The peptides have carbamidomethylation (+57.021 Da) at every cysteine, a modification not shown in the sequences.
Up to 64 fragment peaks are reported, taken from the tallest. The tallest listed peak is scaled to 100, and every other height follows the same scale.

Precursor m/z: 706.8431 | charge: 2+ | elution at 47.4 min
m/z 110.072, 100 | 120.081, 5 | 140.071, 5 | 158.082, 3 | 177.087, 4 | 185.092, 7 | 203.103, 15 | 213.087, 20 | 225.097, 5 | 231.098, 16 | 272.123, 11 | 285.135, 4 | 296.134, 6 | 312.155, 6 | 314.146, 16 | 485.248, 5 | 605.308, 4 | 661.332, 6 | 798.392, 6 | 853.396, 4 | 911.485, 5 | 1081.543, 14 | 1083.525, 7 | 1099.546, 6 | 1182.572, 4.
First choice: ETVGDLHTVFHSA, probability 0.99
Modified residues: none; Chemical formula: C62H93N17O21; Theoretical neutral mass: 1411.6732 Da; Cleavages seen: 6 of 12; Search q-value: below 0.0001; Observed mass: 1411.672 Da; Residues whose order the peaks leave open: E1-T2, G4-L6, T8-F10, S12-A13
Explained peaks: y2 at 177.087, y3 at 314.146, y6 at 661.332, y7 at 798.392, y10 at 1083.525, b2 at 231.098, b10 at 1099.546, y3-H2O at 296.134, b2-H2O at 213.087, b3-H2O at 312.155, b10-H2O at 1081.543, a2 at 203.103, int. HS at 225.097, int. VGD at 272.123, int. FH at 285.135, int. HTVF at 485.248, H immonium at 110.072, F immonium at 120.081

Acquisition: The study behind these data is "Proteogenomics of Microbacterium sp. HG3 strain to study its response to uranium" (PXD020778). Organism of origin: Microbacterium sp. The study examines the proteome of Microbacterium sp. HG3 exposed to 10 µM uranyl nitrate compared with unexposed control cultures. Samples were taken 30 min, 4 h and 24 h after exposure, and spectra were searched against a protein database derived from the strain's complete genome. Experimental condition: strain: HG3. The protease used was trypsin. Which instrument? Q Exactive HF.